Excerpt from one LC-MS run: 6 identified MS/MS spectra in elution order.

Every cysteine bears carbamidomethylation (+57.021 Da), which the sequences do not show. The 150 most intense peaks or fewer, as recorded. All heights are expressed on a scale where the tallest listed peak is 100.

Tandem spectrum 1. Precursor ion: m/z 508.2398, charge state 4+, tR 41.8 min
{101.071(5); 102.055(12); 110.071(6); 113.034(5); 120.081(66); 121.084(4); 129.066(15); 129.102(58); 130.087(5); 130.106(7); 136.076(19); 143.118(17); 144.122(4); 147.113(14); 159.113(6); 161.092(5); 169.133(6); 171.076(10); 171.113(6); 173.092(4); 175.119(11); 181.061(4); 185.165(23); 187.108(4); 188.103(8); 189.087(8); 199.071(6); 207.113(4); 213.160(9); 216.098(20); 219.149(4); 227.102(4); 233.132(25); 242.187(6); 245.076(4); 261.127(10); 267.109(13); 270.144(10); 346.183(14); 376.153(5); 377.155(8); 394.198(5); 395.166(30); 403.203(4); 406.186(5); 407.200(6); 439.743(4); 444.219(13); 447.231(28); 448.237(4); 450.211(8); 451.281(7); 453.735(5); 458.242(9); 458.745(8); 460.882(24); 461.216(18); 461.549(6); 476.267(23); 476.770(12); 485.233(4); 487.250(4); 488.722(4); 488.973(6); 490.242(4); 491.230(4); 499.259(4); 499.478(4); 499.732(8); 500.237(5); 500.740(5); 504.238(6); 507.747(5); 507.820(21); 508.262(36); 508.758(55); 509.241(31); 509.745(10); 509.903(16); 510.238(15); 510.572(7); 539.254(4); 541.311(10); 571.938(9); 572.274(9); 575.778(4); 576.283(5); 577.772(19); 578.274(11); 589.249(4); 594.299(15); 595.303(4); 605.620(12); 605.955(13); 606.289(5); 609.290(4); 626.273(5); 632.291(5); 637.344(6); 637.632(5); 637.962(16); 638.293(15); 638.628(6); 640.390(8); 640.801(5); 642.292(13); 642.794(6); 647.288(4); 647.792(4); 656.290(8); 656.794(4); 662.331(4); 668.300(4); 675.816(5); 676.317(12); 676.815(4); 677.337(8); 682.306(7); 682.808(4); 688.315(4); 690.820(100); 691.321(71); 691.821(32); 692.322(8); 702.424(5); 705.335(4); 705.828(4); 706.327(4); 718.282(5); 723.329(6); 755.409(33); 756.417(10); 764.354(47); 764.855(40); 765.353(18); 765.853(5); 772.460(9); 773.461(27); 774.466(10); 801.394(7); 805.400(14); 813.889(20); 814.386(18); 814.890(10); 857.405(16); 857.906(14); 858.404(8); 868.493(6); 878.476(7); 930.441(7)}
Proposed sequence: TNTSVFPEKRDEGYCAR - 0.99
Error: -1.1 ppm
Peak annotations:
  175.119 y1+
  406.186 y3+
  626.273 y5+
  577.772 y9++
  642.292 y10++
  690.820 y11++
  460.882 y11+++
  764.354 y12++
  509.903 y12+++
  813.889 y13++
  857.405 y14++
  571.938 y14+++
  605.620 y15+++
  216.098 b2+
  682.306 y11-NH3++
  199.071 b2-NH3+
  485.233 b5-H2O+
  188.103 a2+
  102.055 immonium E
  120.081 immonium F
  136.076 immonium Y
  121.084 immonium F isotope
  461.216 y11+++ isotope
  461.549 y11+++ 2nd isotope
  510.238 y12+++ isotope
  510.572 y12+++ 2nd isotope
  572.274 y14+++ isotope
  578.274 y9++ isotope
  605.955 y15+++ isotope
  606.289 y15+++ 2nd isotope
  642.794 y10++ isotope
  682.808 y11-NH3++ isotope
  691.321 y11++ isotope
  691.821 y11++ 2nd isotope
  692.322 y11++ 3rd isotope
  764.855 y12++ isotope
  765.353 y12++ 2nd isotope
  765.853 y12++ 3rd isotope
  814.386 y13++ isotope
  814.890 y13++ 2nd isotope
  857.906 y14++ isotope
  858.404 y14++ 2nd isotope

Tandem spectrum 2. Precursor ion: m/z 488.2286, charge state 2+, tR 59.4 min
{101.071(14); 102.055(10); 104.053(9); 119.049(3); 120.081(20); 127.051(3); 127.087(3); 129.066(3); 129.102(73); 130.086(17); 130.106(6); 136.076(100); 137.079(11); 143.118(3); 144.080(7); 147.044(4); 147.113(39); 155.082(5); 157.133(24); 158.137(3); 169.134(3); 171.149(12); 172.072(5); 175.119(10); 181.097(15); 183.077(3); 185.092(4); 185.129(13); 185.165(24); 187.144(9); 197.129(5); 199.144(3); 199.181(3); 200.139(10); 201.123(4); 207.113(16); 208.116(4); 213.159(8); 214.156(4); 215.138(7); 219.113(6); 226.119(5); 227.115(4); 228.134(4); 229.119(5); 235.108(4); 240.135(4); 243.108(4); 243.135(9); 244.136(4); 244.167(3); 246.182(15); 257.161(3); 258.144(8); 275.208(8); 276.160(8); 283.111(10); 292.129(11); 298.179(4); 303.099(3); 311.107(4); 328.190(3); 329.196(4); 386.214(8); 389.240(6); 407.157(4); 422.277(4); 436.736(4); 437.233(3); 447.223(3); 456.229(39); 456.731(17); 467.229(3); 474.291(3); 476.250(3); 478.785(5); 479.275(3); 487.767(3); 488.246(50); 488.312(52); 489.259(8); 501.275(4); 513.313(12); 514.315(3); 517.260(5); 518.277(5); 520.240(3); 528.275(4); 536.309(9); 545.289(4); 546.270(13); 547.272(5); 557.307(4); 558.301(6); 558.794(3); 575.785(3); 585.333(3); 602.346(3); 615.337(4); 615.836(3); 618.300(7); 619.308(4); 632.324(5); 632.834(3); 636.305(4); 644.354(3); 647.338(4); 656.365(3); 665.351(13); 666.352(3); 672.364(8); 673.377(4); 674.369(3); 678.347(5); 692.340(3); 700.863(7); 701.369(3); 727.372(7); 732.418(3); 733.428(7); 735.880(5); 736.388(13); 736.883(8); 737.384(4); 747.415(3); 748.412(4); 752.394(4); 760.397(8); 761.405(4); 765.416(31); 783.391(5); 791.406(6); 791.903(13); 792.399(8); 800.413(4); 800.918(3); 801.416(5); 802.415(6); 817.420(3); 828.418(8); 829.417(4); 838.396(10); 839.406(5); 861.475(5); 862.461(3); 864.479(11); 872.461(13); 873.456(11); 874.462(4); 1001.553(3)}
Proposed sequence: M[+15.9949]YEFLEK - 0.99
Error: +0.7 ppm
Peak annotations:
  147.113 y1+
  389.240 y3+
  536.309 y4+
  665.351 y5+
  828.418 y6+
  311.107 b2+
  129.102 y1-H2O+
  130.086 y1-NH3+
  258.144 y2-H2O+
  647.338 y5-H2O+
  636.305 b5-CH4SO+
  283.111 a2+
  456.229 p-CH4SO++
  102.055 immonium E
  104.053 immonium M
  120.081 immonium F
  136.076 immonium Y
  130.106 y1-H2O+ isotope
  137.079 immonium Y isotope
  456.731 p-CH4SO++ isotope
  666.352 y5+ isotope
  829.417 y6+ isotope

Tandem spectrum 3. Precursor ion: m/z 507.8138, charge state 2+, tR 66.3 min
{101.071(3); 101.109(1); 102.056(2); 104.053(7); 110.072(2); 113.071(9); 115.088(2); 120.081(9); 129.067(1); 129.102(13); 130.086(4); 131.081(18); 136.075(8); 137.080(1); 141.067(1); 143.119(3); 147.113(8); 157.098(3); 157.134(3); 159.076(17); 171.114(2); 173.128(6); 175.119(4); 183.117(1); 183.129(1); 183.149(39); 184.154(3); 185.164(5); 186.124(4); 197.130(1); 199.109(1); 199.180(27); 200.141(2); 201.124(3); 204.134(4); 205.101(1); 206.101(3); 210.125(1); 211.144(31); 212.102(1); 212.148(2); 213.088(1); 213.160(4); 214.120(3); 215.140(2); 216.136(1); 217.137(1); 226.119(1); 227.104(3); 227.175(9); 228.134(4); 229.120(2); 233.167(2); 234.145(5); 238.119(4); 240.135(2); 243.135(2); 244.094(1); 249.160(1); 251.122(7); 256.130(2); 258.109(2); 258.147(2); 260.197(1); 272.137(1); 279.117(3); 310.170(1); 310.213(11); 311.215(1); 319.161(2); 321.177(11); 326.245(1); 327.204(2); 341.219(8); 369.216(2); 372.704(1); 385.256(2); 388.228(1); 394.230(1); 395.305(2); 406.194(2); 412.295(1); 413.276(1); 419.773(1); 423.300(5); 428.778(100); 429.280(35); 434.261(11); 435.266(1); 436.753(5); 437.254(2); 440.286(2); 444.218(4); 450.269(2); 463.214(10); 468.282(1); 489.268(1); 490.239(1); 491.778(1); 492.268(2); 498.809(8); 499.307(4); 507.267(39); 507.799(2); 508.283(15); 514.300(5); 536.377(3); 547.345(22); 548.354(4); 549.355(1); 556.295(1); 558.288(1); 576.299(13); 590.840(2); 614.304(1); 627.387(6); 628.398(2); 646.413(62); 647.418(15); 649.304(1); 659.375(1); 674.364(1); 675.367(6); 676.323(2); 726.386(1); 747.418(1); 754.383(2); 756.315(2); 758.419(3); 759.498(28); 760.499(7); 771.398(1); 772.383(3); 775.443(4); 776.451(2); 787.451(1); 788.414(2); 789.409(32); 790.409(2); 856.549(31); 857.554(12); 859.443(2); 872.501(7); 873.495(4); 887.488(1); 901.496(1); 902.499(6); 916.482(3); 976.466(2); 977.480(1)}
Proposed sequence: GTPLVILSSK - 0.99
Error: +0.9 ppm
Peak annotations:
  147.113 y1+
  234.145 y2+
  321.177 y3+
  434.261 y4+
  547.345 y5+
  646.413 y6+
  759.498 y7+
  856.549 y8+
  428.778 y8++
  159.076 b2+
  256.130 b3+
  369.216 b4+
  468.282 b5+
  129.102 y1-H2O+
  130.086 y1-NH3+
  216.136 y2-H2O+
  628.398 y6-H2O+
  419.773 y8-H2O++
  141.067 b2-H2O+
  238.119 b3-H2O+
  450.269 b5-H2O+
  131.081 a2+
  228.134 a3+
  498.809 p-H2O++
  171.114 internal-TP-CO
  173.128 internal-LS-CO
  183.149 internal-PL-CO
  185.164 internal-LV-CO
  199.109 internal-TP
  201.124 internal-LS
  211.144 internal-PL
  213.160 internal-LV
  310.213 internal-PLV
  326.245 internal-LVI
  413.276 internal-VILS
  536.377 internal-PLVIL
  101.109 immonium K
  184.154 internal-PL-CO isotope
  212.148 internal-PL isotope
  311.215 internal-PLV isotope
  429.280 y8++ isotope
  435.266 y4+ isotope
  499.307 p-H2O++ isotope
  548.354 y5+ isotope
  549.355 y5+ 2nd isotope
  647.418 y6+ isotope
  760.499 y7+ isotope
  857.554 y8+ isotope
Likely interfering peptide: IINVLGSDGK (2+), giving y2+ 204.134, b2+ 227.175, y3+ 319.161, b3+ 341.219, y4+ 406.194, b4+ 440.286, y5+ 463.214, y6+ 576.299, y7+ 675.367, y8+ 789.409, y9+ 902.499

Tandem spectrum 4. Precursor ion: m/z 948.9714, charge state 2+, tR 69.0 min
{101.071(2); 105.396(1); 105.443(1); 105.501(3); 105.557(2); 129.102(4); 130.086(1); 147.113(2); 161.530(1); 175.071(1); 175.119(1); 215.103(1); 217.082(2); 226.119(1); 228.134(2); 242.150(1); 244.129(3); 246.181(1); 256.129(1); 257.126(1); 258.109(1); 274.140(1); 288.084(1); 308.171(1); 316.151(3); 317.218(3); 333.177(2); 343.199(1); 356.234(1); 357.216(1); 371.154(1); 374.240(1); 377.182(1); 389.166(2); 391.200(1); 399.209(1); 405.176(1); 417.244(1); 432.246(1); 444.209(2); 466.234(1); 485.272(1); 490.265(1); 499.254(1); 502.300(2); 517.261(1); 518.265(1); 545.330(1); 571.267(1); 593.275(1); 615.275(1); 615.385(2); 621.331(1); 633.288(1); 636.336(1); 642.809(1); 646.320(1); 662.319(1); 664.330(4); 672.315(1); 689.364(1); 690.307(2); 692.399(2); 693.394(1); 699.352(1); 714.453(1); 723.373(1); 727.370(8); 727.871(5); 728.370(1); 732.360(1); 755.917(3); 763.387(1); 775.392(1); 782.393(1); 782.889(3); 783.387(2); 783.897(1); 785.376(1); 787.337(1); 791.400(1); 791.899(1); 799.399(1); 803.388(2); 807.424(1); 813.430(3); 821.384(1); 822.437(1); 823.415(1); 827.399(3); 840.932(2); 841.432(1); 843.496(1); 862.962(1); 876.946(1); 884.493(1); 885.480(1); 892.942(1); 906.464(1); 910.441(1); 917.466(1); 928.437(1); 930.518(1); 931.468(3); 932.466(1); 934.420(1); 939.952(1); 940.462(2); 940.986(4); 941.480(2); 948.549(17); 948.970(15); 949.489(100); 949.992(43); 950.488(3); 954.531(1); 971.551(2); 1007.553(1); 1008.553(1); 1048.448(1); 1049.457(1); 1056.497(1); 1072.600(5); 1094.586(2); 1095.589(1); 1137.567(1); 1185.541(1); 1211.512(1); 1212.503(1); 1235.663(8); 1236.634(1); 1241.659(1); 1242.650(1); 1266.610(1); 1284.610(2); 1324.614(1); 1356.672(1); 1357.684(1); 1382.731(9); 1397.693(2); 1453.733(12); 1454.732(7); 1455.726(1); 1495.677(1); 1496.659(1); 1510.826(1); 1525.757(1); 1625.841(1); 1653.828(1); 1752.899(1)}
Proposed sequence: TDVQPDFSGKEYLLER - 0.99
Error: +0.9 ppm | From protein: Thiamine-monophosphate kinase (thiL, A0A412XRZ4) | Residues: 191-206
Peak annotations:
  175.119 y1+
  417.244 y3+
  693.394 y5+
  822.437 y6+
  1007.553 y8+
  1094.586 y9+
  1241.659 y10+
  621.331 y10++
  1356.672 y11+
  1453.733 y12+
  727.370 y12++
  791.400 y13++
  840.932 y14++
  217.082 b2+
  316.151 b3+
  444.209 b4+
  782.393 y13-H2O++
  782.889 y13-NH3++
  940.462 p-NH3++
  948.970 p++
  101.071 immonium Q
  727.871 y12++ isotope
  728.370 y12++ 2nd isotope
  783.387 y13-NH3++ isotope
  791.899 y13++ isotope
  841.432 y14++ isotope
  1008.553 y8+ isotope
  1095.589 y9+ isotope
  1357.684 y11+ isotope
  1454.732 y12+ isotope
  1455.726 y12+ 2nd isotope

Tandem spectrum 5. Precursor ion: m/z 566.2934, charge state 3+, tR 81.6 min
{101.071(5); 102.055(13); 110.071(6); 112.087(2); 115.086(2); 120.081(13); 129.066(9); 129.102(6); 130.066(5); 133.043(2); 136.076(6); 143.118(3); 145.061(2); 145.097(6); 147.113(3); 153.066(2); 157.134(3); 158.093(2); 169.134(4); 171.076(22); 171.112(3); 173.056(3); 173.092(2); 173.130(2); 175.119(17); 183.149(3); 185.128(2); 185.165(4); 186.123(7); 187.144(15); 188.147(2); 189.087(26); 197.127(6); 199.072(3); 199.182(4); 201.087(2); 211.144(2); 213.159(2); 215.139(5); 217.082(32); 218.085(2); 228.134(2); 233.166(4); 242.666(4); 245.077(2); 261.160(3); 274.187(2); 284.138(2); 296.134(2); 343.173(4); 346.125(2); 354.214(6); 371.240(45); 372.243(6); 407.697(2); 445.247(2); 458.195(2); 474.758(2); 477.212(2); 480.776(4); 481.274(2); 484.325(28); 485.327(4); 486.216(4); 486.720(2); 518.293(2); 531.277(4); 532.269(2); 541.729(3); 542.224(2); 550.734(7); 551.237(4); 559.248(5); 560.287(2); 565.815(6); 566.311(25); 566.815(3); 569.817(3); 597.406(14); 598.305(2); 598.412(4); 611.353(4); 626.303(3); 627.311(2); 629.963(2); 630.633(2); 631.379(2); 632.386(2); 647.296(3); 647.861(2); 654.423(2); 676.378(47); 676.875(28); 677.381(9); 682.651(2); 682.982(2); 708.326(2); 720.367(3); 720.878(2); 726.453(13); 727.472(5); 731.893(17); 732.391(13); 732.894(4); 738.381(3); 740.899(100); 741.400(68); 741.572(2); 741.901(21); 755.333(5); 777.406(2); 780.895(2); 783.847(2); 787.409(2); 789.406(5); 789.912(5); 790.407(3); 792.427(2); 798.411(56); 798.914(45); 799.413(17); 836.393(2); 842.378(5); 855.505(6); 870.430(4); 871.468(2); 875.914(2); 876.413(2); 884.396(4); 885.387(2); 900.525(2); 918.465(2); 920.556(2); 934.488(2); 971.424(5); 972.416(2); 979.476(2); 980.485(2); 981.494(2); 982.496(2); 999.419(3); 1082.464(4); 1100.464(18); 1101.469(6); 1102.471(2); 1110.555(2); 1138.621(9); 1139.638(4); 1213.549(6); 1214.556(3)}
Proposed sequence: TDEGRPWEEILPVR - 0.99
Error: +0.2 ppm | From protein: Phosphoribosylformylglycinamidine synthase (purL, A0A6N2TJN0) | Residues: 295-308
Peak annotations:
  175.119 y1+
  274.187 y2+
  371.240 y3+
  186.123 y3++
  484.325 y4+
  242.666 y4++
  597.406 y5+
  726.453 y6+
  1138.621 y9+
  569.817 y9++
  647.861 y10++
  676.378 y11++
  740.899 y12++
  798.411 y13++
  217.082 b2+
  346.125 b3+
  559.248 b5+
  842.378 b7+
  971.424 b8+
  486.216 b8++
  1100.464 b9+
  550.734 b9++
  1213.549 b10+
  158.093 y1-NH3+
  354.214 y3-NH3+
  731.893 y12-H2O++
  789.406 y13-H2O++
  199.072 b2-H2O+
  542.224 b5-NH3+
  477.212 b8-H2O++
  1082.464 b9-H2O+
  541.729 b9-H2O++
  189.087 a2+
  560.287 p-H2O+++
  169.134 internal-PV-CO
  183.149 internal-LP-CO
  197.127 internal-PV
  211.144 internal-LP
  245.077 internal-DE
  284.138 internal-PW
  343.173 internal-EGR
  102.055 immonium E
  112.087 immonium R-NH3
  218.085 b2+ isotope
  372.243 y3+ isotope
  485.327 y4+ isotope
  486.720 b8++ isotope
  551.237 b9++ isotope
  598.412 y5+ isotope
  676.875 y11++ isotope
  677.381 y11++ 2nd isotope
  732.391 y12-H2O++ isotope
  732.894 y12-H2O++ 2nd isotope
  741.400 y12++ isotope
  741.901 y12++ 2nd isotope
  789.912 y13-H2O++ isotope
  790.407 y13-H2O++ 2nd isotope
  798.914 y13++ isotope
  799.413 y13++ 2nd isotope
  1101.469 b9+ isotope
  1102.471 b9+ 2nd isotope
  1214.556 b10+ isotope

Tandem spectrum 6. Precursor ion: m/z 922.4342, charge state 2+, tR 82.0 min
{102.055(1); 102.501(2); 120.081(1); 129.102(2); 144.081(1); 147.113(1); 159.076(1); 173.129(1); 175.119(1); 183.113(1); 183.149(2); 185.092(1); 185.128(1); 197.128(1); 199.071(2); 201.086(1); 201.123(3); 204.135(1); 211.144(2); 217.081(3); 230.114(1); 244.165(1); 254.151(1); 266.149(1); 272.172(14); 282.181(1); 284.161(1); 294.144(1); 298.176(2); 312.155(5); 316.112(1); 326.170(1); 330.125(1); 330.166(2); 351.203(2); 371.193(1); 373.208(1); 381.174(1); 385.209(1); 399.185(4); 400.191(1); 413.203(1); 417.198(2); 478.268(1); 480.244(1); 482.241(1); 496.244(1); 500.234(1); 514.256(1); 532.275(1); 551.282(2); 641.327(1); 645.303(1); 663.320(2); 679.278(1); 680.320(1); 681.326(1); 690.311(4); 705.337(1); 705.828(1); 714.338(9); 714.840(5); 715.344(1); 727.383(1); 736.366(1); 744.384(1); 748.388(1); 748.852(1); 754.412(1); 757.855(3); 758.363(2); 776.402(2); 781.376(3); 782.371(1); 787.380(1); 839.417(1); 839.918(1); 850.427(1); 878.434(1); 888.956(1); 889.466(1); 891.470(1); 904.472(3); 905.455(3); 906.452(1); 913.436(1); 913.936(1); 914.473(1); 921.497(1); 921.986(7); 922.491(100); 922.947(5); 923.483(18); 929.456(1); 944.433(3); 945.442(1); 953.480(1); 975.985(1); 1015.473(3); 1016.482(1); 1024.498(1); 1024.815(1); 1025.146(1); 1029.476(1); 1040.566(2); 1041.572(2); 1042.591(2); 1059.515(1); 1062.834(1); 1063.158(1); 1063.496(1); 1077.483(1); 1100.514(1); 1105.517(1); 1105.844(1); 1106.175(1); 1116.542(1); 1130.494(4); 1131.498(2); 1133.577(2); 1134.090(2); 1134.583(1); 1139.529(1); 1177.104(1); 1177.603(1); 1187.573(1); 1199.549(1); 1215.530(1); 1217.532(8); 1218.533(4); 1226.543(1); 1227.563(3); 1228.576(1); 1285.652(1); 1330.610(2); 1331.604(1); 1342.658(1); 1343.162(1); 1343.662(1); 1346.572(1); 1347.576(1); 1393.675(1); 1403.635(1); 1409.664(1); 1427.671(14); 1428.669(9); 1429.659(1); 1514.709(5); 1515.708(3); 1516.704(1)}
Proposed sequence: ESISPLSDAYTEAEFGK - 0.99
Error: +0.8 ppm | From protein: Endonuclease VIII (DWX27_07615, A0A412PB51) | Residues: 135-151
Peak annotations:
  147.113 y1+
  204.135 y2+
  351.203 y3+
  480.244 y4+
  551.282 y5+
  680.320 y6+
  781.376 y7+
  944.433 y8+
  1015.473 y9+
  1130.494 y10+
  1217.532 y11+
  1330.610 y12+
  1427.671 y13+
  714.338 y13++
  1514.709 y14+
  757.855 y14++
  217.081 b2+
  330.166 b3+
  417.198 b4+
  514.256 b5+
  1063.496 b10+
  129.102 y1-H2O+
  1409.664 y13-H2O+
  705.337 y13-H2O++
  705.828 y13-NH3++
  748.852 y14-H2O++
  199.071 b2-H2O+
  312.155 b3-H2O+
  399.185 b4-H2O+
  496.244 b5-H2O+
  102.055 a1+
  913.436 p-H2O++
  173.129 internal-SI-CO
  183.113 internal-SI-H2O
  183.149 internal-PL-CO
  185.092 internal-SP
  201.086 internal-EA
  201.123 internal-SI
  211.144 internal-PL
  298.176 internal-ISP
  385.209 internal-SISP
  413.203 internal-PLSD
  120.081 immonium F
  400.191 b4-H2O+ isotope
  681.326 y6+ isotope
  714.840 y13++ isotope
  715.344 y13++ 2nd isotope
  758.363 y14++ isotope
  913.936 p-H2O++ isotope
  945.442 y8+ isotope
  1016.482 y9+ isotope
  1131.498 y10+ isotope
  1218.533 y11+ isotope
  1331.604 y12+ isotope
  1428.669 y13+ isotope
  1515.708 y14+ isotope
  1516.704 y14+ 2nd isotope

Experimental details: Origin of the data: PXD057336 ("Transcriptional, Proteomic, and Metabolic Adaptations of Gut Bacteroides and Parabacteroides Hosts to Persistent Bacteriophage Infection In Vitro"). Digestion was done with trypsin. Tandem mass spectra were obtained on Orbitrap Exploris 480 by means of HCD fragmentation.